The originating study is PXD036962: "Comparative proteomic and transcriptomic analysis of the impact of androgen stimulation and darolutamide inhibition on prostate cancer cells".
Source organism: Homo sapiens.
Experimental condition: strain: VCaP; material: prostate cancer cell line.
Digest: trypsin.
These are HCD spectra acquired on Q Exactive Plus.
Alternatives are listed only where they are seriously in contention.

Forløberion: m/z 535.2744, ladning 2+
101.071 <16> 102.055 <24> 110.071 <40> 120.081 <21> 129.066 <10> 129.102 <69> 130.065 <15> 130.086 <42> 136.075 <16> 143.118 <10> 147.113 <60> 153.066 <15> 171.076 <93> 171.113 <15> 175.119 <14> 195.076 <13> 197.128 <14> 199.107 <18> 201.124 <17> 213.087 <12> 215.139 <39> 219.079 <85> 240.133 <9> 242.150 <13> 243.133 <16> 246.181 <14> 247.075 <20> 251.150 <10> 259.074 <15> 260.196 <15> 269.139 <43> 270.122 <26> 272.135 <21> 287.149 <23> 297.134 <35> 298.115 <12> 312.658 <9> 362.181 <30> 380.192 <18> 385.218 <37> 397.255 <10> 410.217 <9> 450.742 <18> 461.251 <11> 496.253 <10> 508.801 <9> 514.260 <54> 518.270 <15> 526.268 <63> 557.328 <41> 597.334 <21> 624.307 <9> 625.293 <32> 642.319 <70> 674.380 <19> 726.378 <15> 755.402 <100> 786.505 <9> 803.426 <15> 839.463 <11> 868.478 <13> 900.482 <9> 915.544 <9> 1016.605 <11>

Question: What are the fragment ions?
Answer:
101.071: a(1)
102.055: immonium E
110.071: immonium H
129.102: y(1)-H2O
130.086: y(1)-NH3
147.113: y(1)
287.149: a(2)
297.134: b(2)-H2O
298.115: b(2)-NH3
312.658: y(5)-H2O^2
385.218: y(3)
410.217: b(3)-H2O
496.253: y(4)-H2O
514.260: y(4)
526.268: precursor-H2O^2
624.307: y(5)-H2O
625.293: y(5)-NH3
642.319: y(5)
755.402: y(6)

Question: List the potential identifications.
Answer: QWLQETHK
Assignment confidence: 99%

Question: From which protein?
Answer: SEC14-like protein 1 (SEC14L1, Q92503), residues 264 to 271.

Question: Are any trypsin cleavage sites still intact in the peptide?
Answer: None present.

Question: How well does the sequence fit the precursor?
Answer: Theory gives m/z 535.2749; the error is then -0.9 ppm.

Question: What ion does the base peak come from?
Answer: m/z 755.402 is due to y(6), that is, the last 6 residues (LQETHK), charge 1+.